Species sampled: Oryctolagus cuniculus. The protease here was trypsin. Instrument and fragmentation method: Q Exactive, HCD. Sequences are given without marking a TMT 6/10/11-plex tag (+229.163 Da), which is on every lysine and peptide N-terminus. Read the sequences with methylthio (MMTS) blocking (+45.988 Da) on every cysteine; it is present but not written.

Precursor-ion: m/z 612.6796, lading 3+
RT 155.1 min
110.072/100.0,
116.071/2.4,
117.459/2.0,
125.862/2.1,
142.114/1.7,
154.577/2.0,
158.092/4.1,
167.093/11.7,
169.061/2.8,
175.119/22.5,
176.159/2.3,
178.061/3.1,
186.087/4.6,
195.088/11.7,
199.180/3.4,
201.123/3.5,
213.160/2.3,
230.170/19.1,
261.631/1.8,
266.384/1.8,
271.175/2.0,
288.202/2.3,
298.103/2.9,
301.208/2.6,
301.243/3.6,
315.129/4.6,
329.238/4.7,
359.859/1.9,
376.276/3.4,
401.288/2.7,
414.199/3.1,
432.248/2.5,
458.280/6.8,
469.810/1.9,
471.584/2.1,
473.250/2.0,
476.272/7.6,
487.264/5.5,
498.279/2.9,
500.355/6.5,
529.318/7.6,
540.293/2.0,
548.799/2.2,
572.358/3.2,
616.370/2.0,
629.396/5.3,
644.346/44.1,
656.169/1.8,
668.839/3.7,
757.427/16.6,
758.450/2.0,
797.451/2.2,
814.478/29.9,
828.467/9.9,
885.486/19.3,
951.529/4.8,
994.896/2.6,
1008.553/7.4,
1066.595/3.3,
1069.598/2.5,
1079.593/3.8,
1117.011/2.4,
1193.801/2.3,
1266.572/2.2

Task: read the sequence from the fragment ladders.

The precursor ion (m/z 612.6796, charge 3+) has a neutral mass of 1835.017 Da.

The y series goes from the C-terminus, and its starting value is water plus a proton (19.018):
y1 175.119: +156.101 = R
y2 288.202: +113.083 = L/I
y3 401.288: +113.086 = L/I
y4 500.355: +99.067 = V
y5 629.396: +129.041 = E
y7 814.478: +185.082 = a gap, perhaps A + N, or G + Q
y8 951.529: +137.051 = H
y9 1008.553: +57.024 = G
y10 1079.593: +71.040 = A
What remains between the final y ion and the whole peptide (MH+)? 756.43 = a gap, left open

The b ions, taken from the N-terminus, build up from a proton (1.007):
b1 329.238: +328.231 = V with the terminal +229.16
b2 458.280: +129.042 = E
b3 529.318: +71.038 = A
b4 644.346: +115.028 = D
b5 757.427: +113.081 = L/I
b6 828.467: +71.040 = A
b7 885.486: +57.019 = G

Sequence with mass gaps: VEADLAGH(185.082 Da)EVLLR. I and L are not distinguished.

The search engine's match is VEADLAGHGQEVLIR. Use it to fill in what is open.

The gap of 185.082 is GQ, calculated 185.080.
The whole peptide comes to 1835.010 Da, against 1835.017 measured.

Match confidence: 90%
Other candidates: VEADIAGHGQEVLIR: 5%
Peak labels, assuming the first:
110.072,Imm-H
644.346,b4
814.478,y7
175.119,y1
885.486,b7
230.170,intact tag
757.427,b5
167.093,internal GH-CO
195.088,internal GH
828.467,b6
476.272,y8²⁺
529.318,b3
1008.553,y9
458.280,b2
500.355,y4
629.396,y5
951.529,y8
329.238,b1
186.087,internal GQ
315.129,internal GQE
158.092,y1-NH3
1079.593,y10
668.839,b11²⁺
301.243,a1
414.199,internal GQEV
401.288,y3
213.160,internal VL
288.202,y2
797.451,y7-NH3
271.175,y2-NH3